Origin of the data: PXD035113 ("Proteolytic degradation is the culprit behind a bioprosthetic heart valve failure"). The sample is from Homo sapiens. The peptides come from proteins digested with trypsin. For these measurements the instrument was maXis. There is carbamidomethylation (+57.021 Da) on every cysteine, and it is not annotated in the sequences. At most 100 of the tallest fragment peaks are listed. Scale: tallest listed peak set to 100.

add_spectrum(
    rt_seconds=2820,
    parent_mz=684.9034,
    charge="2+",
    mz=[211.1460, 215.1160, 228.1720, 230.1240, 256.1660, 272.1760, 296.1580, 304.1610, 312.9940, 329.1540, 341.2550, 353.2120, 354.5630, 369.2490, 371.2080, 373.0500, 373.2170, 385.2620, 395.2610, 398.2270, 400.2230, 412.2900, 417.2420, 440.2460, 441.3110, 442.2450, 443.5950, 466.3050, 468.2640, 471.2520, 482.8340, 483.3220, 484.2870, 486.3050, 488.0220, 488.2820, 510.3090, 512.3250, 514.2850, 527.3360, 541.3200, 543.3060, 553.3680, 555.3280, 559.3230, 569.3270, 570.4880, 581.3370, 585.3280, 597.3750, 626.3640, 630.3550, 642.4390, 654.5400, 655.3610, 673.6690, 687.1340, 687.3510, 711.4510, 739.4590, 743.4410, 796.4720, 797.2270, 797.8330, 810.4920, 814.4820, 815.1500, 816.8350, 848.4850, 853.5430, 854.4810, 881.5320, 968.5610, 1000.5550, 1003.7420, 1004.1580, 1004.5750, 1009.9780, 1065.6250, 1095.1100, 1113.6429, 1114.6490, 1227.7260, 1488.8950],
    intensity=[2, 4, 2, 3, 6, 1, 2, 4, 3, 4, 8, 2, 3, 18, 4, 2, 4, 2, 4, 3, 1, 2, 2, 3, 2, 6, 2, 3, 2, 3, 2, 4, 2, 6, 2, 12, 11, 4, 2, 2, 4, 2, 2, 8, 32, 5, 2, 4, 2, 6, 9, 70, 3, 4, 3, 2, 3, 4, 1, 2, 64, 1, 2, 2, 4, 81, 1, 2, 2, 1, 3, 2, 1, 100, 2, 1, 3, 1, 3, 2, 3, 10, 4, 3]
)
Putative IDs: {"AALLWALAAALER": 0.99}
Molecular formula: C64H105N17O16; Monoisotopic mass: 1367.7925 Da; Precursor error: -0.2 ppm; Matched intensity: 72%; Backbone bonds with an ion: 9 of 12; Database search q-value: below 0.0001; Protein match: Aldehyde dehydrogenase family 16 member A1 (ALDH16A1, Q8IZ83); Position in protein: 589-601; Organism: Homo sapiens
Peak assignments: 1000.5550 -> y9+, 814.4820 -> y8+, 630.3550 -> y6+, 743.4410 -> y7+, 559.3230 -> y5+, 369.2490 -> b4+, 488.2820 -> y4+, 626.3640 -> b6+, 341.2550 -> a4+, 555.3280 -> b5+, 442.2450 -> internal WALA, 256.1660 -> b3+, 810.4920 -> b8+, 304.1610 -> y2+, 371.2080 -> internal LWA, 1065.6250 -> b11+, 1113.6429 -> y10+, 471.2520 -> y4-NH3+, 417.2420 -> y3+, 527.3360 -> a5+, 881.5320 -> b9+, 228.1720 -> a3+, 739.4590 -> b7+, 711.4510 -> a7+, 796.4720 -> y8-H2O+, 400.2230 -> y3-NH3+